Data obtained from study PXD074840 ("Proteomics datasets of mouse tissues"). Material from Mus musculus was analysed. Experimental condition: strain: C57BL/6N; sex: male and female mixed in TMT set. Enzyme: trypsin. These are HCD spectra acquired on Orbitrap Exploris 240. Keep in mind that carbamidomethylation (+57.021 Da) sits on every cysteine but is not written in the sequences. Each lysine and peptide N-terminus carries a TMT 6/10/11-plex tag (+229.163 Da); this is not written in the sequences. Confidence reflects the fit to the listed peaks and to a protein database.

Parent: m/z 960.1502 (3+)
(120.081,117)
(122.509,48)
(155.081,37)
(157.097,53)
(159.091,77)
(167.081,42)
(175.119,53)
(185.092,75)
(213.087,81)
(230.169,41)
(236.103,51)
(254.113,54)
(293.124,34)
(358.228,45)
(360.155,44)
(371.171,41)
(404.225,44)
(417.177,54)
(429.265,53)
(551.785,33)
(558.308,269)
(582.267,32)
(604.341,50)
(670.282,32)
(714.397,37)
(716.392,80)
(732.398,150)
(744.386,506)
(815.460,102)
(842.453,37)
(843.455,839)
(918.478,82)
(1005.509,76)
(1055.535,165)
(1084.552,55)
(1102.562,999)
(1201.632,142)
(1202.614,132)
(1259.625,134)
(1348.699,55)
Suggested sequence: QAEWVPDFGPSSFVPSWGATVTGAR
Chance of being right: 99%
Mods: only the fixed ones | Chemical formula: C130[13C]4H193N32[15N]O38 | Bond coverage: 16 of 24 | Organism: Mus musculus | Order not shown by the fragments: P6-D7, F8-G9, P10-S12, G18-A19, T20-V21, T22-A24
Peak annotations:
(120.081,117) "Imm-F"
(122.509,48) "none"
(155.081,37) "GP internal"
(157.097,53) "PS-CO internal"
(159.091,77) "Imm-W"
(167.081,42) "PS-H2O internal"
(175.119,53) "y1"
(185.092,75) "PS internal"
(213.087,81) "PD internal"
(230.169,41) "tag ion"
(236.103,51) "none"
(254.113,54) "none"
(293.124,34) "none"
(358.228,45) "b1"
(360.155,44) "PDF internal"
(371.171,41) "PSW internal"
(404.225,44) "y4"
(417.177,54) "PDFG internal"
(429.265,53) "b2"
(551.785,33) "y11^2"
(558.308,269) "b3"
(582.267,32) "none"
(604.341,50) "y6"
(670.282,32) "none"
(714.397,37) "none"
(716.392,80) "a4"
(732.398,150) "y8"
(744.386,506) "b4"
(815.460,102) "a5"
(842.453,37) "none"
(843.455,839) "b5"
(918.478,82) "y9"
(1005.509,76) "y10"
(1055.535,165) "b7"
(1084.552,55) "y11-H2O"
(1102.562,999) "y11"
(1201.632,142) "y12"
(1202.614,132) "none"
(1259.625,134) "b9"
(1348.699,55) "y13"